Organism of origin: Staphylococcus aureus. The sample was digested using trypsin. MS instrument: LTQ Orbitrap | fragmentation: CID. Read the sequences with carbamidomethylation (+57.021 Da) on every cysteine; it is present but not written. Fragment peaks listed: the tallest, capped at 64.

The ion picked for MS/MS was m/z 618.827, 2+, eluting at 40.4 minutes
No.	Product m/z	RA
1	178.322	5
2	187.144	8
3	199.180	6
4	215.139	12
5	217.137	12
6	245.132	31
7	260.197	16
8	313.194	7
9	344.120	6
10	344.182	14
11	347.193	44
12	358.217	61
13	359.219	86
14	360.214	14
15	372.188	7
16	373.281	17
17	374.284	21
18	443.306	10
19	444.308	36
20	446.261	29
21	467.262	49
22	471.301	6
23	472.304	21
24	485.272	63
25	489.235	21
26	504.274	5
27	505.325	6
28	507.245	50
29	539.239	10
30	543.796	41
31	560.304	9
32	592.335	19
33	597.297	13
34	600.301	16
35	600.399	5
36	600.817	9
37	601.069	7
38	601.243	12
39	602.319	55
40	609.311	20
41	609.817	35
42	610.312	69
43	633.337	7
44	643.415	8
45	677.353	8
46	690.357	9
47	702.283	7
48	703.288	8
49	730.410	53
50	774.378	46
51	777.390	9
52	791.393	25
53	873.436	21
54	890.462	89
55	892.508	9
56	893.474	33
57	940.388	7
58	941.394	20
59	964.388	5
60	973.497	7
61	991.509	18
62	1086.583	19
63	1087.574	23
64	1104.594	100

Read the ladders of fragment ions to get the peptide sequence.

With a charge of 2+, the precursor at m/z 618.827 amounts to 1235.639 Da as a neutral molecule.

Reading from the C-terminal end, the y series starts at water plus a proton (19.018):
y? 347.193: +328.175 = a gap that this step does not resolve
y? 446.261: +99.068 = V
y? 560.304: +114.043 = N
y? 730.410: +170.106 = a gap that could be A + V, or G + L/I
y? 893.474: +163.064 = Y
Between the last y ion and the whole peptide (MH+): 343.17 = a gap that this step does not resolve

b series (read from the N-terminus; start 1.007, a proton):
b2 215.139: +214.132 = a gap that could be L/I + T
b3 344.182: +129.043 = E
b4 507.245: +163.063 = Y
b6 677.353: +170.108 = a gap that could be A + V, or G + L/I
b7 791.393: +114.040 = N
b8 890.462: +99.069 = V
b9 991.509: +101.047 = T
b10 1104.594: +113.085 = L/I
(MH+ - H2O) less the final b ion: 114.04 = N

Together the steps give <214.132>EY<170.108>NVTLN, with each open stretch written as its mass. Read L as L or I.

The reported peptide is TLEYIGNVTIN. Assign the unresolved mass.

214.132 = TL (calculated 214.132)
170.108 = IG (calculated 170.106)
The whole peptide comes to 1235.640 Da, against 1235.639 measured.

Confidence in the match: 99%
Fragment ions:
a2 187.144
b2 215.139
b3 344.182
y3 347.193
int(GNVT) 372.188
y4 446.261
b4-H2O 489.235
b4 507.245
y5 560.304
y6-NH3 600.301
b5-H2O 602.319
precursor-H2O^2 609.817
precursor-NH3^2 610.312
b6 677.353
y7 730.410
b7 791.393
b8-NH3 873.436
b8 890.462
y8 893.474
b9-H2O 973.497
b9 991.509
b10-H2O 1086.583
b10-NH3 1087.574
b10 1104.594